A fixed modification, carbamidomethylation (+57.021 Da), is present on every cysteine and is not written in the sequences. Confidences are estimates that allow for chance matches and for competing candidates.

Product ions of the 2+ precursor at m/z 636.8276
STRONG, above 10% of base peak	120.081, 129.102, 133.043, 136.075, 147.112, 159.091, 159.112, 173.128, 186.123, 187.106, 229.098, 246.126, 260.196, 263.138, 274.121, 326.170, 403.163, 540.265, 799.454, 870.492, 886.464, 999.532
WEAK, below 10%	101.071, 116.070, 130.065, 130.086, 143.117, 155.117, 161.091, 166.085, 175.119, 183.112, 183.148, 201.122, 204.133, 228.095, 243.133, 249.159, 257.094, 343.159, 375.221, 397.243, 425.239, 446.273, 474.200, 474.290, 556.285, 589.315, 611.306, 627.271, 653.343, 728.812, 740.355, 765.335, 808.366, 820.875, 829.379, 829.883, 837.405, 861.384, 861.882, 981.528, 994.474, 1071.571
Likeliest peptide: CLEAPLDVDIK (high)
Elemental formula: C55H93N13O19S | Calculated monoisotopic mass: 1271.6431 Da | Precursor mass error: -2.0 ppm | Explained intensity: 48% | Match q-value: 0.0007 | Stretches of unproven order: C1-L2, P5-L6
Assigned peaks:
129.102  y1-18
130.086  y1-17
133.043  a1
147.112  y1
246.126  a2
260.196  y2
274.121  b2
326.170  PLD internal
375.221  y3
403.163  b3
425.239  PLDV internal
474.200  b4
474.290  y4
540.265  PLDVD internal
589.315  y5
799.454  y7
870.492  y8
981.528  y9-18
999.532  y9

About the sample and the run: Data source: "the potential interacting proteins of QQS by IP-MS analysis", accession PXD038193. Species of origin: Arabidopsis thaliana. Conditions of this sample: material: anthers; time: flower stage 12-15; genotype: QQS overexpression (35S:QQS-Flag); extract: anti-FLAG immunoprecipitation. Protein digestion was performed with trypsin. Fragment spectra were generated by HCD and measured on LTQ.